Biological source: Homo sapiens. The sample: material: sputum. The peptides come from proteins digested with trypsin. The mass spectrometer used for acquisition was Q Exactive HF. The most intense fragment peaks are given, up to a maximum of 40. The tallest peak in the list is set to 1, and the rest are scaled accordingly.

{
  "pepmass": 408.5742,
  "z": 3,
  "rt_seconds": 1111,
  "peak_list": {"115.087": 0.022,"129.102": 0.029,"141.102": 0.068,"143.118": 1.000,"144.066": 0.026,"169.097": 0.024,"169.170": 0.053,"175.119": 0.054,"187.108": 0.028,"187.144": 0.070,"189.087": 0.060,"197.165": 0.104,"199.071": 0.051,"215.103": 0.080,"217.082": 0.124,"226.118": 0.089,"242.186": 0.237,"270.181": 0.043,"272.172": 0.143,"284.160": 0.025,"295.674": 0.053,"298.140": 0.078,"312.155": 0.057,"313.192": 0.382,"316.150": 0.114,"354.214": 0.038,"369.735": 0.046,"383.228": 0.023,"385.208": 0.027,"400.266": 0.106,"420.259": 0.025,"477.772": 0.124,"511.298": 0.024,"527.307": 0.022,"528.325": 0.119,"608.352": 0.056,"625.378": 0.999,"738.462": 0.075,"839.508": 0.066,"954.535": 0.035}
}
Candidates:
- (cam)-LVDTLPQKPR	strong, 85%
Modified residues: carbamidomethylation on the N-terminus | Formula: C54H94N16O16 | Mass error: -2.1 ppm | Explained intensity: 88% | Bonds covered: 9 of 9 | Protein: Uteroglobin (SCGB1A1, P11684) | Taxon: Homo sapiens | Observed mass: 1222.701 Da | Order not shown by the fragments: none
Explained peaks:
  143.118 a(1)
  625.378 y(5)
  313.192 y(5)++
  242.186 a(2)
  272.172 y(2)
  477.772 y(8)++
  217.082 internal DT
  528.325 y(4)
  316.150 internal VDT
  400.266 y(3)
  226.118 internal PQ
  215.103 internal VD
  298.140 internal VDT-H2O
  738.462 y(6)
  839.508 y(7)
  189.087 internal DT-CO
  608.352 y(5)-NH3
  175.119 y(1)
  199.071 internal DT-H2O
  369.735 y(6)++
  270.181 b(2)
  354.214 internal PQK
  954.535 y(8)
  187.108 internal VD-CO
  385.208 b(3)
  420.259 y(7)++
  511.298 y(4)-NH3
  527.307 y(9)++